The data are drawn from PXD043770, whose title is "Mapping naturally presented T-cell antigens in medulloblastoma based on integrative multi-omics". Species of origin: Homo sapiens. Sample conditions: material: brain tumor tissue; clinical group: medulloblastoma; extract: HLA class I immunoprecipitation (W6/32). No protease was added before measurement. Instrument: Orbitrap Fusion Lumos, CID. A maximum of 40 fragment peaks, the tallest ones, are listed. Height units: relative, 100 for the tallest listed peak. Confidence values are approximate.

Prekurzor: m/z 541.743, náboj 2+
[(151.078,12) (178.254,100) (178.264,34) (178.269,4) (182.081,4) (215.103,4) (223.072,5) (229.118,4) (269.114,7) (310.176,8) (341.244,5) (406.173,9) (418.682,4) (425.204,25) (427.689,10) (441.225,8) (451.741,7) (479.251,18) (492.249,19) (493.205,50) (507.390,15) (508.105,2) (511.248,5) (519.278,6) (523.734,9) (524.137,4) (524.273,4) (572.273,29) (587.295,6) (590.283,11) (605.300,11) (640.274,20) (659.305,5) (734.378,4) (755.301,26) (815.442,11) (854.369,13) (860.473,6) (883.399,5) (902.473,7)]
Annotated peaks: 182.081 (y_1 +Y), 406.173 (y_3 +SH), 493.205 (y_4 +S), 640.274 (y_5 +F), 755.301 (y_6 +D), 854.369 (y_7 +V), 427.689 (y_7(2+)), 229.118 (b_2 +EV), 590.283 (b_5 +VDF), 418.682 (y_7-H2O(2+)), 310.176 (b_3-H2O), 425.204 (b_4-H2O), 572.273 (b_5-H2O), 659.305 (b_6-H2O), 883.399 (b_8-H2O), 215.103 (VD internal)
Best hit: EVVDFSSHY (0.99)
Modifications: none
Formula: C49H67N11O17
Monoisotopic mass: 1081.4716 Da
Share of listed intensity explained: 43%
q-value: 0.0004
From protein: F-box/LRR-repeat protein 4 (FBXL4, Q9UKA2)
Protein positions: 57-65